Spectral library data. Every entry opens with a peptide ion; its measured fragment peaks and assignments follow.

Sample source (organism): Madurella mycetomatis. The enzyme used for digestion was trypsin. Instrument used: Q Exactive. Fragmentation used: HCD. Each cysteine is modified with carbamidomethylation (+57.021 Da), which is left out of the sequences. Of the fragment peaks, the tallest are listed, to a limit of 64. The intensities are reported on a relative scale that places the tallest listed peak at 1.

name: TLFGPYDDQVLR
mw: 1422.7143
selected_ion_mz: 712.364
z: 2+
masses: [143.118, 147.113, 155.081, 157.133, 159.092, 169.134, 172.072, 173.093, 173.128, 175.119, 185.129, 185.165, 186.124, 187.144, 197.129, 201.123, 213.160, 214.119, 215.140, 225.098, 226.119, 227.102, 229.118, 229.155, 233.128, 233.166, 244.092, 249.160, 253.093, 261.160, 268.165, 271.139, 288.205, 297.156, 304.129, 322.139, 325.185, 327.203, 339.203, 342.213, 367.199, 370.208, 376.150, 384.225, 433.170, 438.202, 438.270, 455.295, 466.266, 503.251, 515.330, 583.551, 608.339, 613.334, 630.360, 631.354, 660.305, 701.394, 745.383, 908.443, 988.494, 1005.502, 1062.525, 1209.586]
heights: [0.068, 0.073, 0.091, 0.125, 0.069, 0.101, 0.089, 0.065, 0.080, 0.293, 0.064, 0.094, 0.063, 1.000, 0.146, 0.057, 0.138, 0.136, 0.321, 0.053, 0.188, 0.056, 0.061, 0.223, 0.172, 0.070, 0.073, 0.121, 0.076, 0.056, 0.059, 0.377, 0.070, 0.065, 0.078, 0.061, 0.086, 0.059, 0.192, 0.166, 0.066, 0.137, 0.059, 0.162, 0.089, 0.071, 0.150, 0.064, 0.053, 0.143, 0.411, 0.057, 0.054, 0.064, 0.360, 0.083, 0.060, 0.197, 0.448, 0.361, 0.066, 0.387, 0.534, 0.342]
ion: [null, null, "int. GP", null, null, null, null, null, null, "y1", null, "int. VL-CO", null, "a2", "b2-H2O", null, "int. VL", null, "b2", null, null, null, null, null, null, "int. LF-CO", "int. DQ", null, null, "int. LF", null, null, "y2", null, null, null, null, null, null, null, null, null, "int. PYD", null, "int. GPYD", null, null, null, null, "y8 2+", "y4", null, null, "y5-NH3", "y5", null, null, null, "y6", "y7", null, "y8", "y9", "y10"]
How sure: high